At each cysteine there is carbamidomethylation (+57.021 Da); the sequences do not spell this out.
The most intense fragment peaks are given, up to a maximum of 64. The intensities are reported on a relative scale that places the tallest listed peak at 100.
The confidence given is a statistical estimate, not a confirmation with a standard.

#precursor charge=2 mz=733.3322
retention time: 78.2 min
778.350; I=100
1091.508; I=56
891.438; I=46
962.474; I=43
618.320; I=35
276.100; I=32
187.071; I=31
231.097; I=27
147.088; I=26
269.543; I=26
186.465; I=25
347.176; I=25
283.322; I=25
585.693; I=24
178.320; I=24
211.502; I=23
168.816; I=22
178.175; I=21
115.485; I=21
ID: GESTEALCSENIR
Conf.: 0.99
Mods: only the fixed ones
Molecular formula: C57H96N18O25S
Calculated monoisotopic mass: 1464.6515 Da
Matched intensity: 54%
Cleavages seen: 6 of 12
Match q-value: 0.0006
Protein: Aminotransferase class I/classII large domain-containing protein (LOC112275594, A0A2K1L488)
Protein's organism: Physcomitrium patens
Order not shown by the fragments: G1-E2, S3-T4, S9-R13
Peak annotations:
b2 187.071
TE internal 231.097
y5 618.320
y6 778.350
y7 891.438
y8 962.474
y9 1091.508

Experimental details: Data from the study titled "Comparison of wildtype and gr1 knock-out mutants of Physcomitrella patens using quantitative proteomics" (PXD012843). Source species: Physcomitrium patens. Conditions of this sample: material: protonema; treatment: low light; mixed genotypes: wild type background (plastid roGFP2 sensor line) and gr1 knockout. Enzyme: trypsin. Mass spectrometer Q Exactive, fragmentation HCD.